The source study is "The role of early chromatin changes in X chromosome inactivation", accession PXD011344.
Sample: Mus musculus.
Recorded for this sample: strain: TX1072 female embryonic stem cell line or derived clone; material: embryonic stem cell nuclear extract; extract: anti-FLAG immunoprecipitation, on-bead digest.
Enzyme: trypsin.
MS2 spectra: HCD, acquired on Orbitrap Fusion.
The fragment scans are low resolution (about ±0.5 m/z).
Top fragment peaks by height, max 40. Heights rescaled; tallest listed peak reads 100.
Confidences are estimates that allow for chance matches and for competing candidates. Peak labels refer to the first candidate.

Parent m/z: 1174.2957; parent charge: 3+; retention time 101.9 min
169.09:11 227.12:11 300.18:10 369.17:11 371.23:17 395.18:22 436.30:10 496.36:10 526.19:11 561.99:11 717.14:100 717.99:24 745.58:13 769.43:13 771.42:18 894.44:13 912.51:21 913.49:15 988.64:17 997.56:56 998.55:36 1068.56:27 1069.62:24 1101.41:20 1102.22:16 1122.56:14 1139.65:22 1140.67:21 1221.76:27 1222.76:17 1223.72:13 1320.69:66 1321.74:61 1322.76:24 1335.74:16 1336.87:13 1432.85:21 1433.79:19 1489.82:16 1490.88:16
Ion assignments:
- y3, 371.23
- b4, 395.18
- b11^2+, 561.99
- y14^2+, 717.14
- y15^2+, 745.58
- y7, 771.42
- b9-H2O, 894.44
- b9, 912.51
- b9 M+1, 913.49
- y9, 997.56
- y9 M+1, 998.55
- y10, 1068.56
- y22^2+, 1101.41
- b11, 1122.56
- y11, 1139.65
- b12, 1221.76
- b12 M+1, 1222.76
- b13, 1320.69
- b13 M+1, 1321.74
- y13, 1335.74
- y13 M+1, 1336.87
- y14, 1432.85
- y14 M+1, 1433.79
- y15, 1489.82
- y15 M+1, 1490.88
Proposed peptide: HASVPATFTPIVVPEPAMSVGPPVAAPEPVGFPVR
ID confidence: 90%
Not ruled out: nothing close
Modified residues: none; Elemental formula: C164H254N40O44S; Intensity explained: 75%; Bond coverage: 13 of 34; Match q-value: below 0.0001; Species: Mus musculus; Stretches of unproven order: H1-V4, P5-T9, P10-I11, P14-V20, P23-V24, P27-E28, P29-F32, P33-R35